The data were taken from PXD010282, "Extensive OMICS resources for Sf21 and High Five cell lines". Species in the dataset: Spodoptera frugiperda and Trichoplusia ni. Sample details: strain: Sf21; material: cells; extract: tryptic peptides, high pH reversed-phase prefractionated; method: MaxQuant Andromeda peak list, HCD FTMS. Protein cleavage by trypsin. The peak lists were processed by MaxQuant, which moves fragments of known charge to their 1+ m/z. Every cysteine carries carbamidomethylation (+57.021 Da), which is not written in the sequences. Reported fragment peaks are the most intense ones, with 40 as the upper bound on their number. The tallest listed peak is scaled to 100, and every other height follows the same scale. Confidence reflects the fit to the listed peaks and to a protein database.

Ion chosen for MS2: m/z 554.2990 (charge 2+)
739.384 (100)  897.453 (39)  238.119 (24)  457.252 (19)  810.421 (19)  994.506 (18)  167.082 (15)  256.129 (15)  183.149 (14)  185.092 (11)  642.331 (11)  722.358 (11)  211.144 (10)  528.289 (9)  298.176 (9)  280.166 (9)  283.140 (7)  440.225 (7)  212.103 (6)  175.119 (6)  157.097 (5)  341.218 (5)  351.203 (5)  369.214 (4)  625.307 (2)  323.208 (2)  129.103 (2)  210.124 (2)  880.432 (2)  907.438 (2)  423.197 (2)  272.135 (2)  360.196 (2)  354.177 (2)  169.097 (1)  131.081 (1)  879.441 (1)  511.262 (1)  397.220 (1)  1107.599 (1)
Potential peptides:
1. LPSAPNAPANR: 0.99
Mods: none; Explained intensity: 96%; Bonds covered: 9 of 10; Taxon: Spodoptera frugiperda; Precursor neutral mass: 1106.583 Da; Order not fixed by the main ion series: A9-N10
Interpreted peaks: {"157.097": "int(PS-CO)", "167.082": "int(PS-H2O)", "169.097": "int(AP)", "175.119": "y1", "183.149": "a2", "185.092": "int(PS)", "211.144": "b2", "212.103": "int(PN)", "238.119": "int(PSA-H2O)", "256.129": "int(PSA)", "272.135": "y2-NH3", "280.166": "b3-H2O", "283.140": "int(APN)", "298.176": "b3", "341.218": "a4", "351.203": "b4-H2O", "354.177": "int(APNA)", "360.196": "y3", "369.214": "b4", "440.225": "y4-NH3", "457.252": "y4", "511.262": "y5-NH3", "528.289": "y5", "625.307": "y6-NH3", "642.331": "y6", "722.358": "y7-NH3", "739.384": "y7", "810.421": "y8", "879.441": "y9-H2O", "880.432": "y9-NH3", "897.453": "y9", "994.506": "y10"}